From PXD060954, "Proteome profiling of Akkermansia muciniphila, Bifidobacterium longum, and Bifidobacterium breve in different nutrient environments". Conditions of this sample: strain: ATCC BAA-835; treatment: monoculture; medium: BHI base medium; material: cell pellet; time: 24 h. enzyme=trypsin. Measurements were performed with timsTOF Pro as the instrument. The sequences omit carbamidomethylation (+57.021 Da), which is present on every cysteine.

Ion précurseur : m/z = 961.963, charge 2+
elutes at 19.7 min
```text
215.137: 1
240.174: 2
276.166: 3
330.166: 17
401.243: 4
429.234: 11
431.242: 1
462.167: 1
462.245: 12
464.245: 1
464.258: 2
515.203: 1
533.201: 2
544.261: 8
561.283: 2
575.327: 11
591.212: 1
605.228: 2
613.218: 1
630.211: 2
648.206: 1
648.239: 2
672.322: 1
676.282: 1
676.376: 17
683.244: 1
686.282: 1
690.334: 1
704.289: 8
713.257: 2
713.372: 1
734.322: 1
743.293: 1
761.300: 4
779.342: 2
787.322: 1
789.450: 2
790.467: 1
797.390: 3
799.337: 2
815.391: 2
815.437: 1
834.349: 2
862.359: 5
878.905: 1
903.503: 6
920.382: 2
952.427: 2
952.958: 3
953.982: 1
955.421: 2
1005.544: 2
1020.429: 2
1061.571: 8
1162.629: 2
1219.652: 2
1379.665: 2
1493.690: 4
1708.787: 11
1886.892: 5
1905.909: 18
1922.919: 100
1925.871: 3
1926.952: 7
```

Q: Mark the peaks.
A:
276.166 y2
462.245 y3
575.327 y4
676.376 y5
789.450 y6
903.503 y7
1061.571 y9
1162.629 y10
1219.652 y11
1379.665 y12
690.334 y12^2
797.390 y14^2
1708.787 y15
215.137 b2
330.166 b3
429.234 b4
544.261 b5
704.289 b6
761.300 b7
862.359 b8
1020.429 b10
686.282 b6-18
743.293 b7-18
952.958 p-18^2
1922.919 p

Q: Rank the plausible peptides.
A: TIDVDCGTGTNITLWTR
Confidence: confident, 99%

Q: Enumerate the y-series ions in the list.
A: y2, y3, y4, y5, y6, y7, y9, y10, y11, y12, y14 and y15.

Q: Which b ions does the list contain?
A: b2, b3, b4, b5, b6, b7, b8 and b10.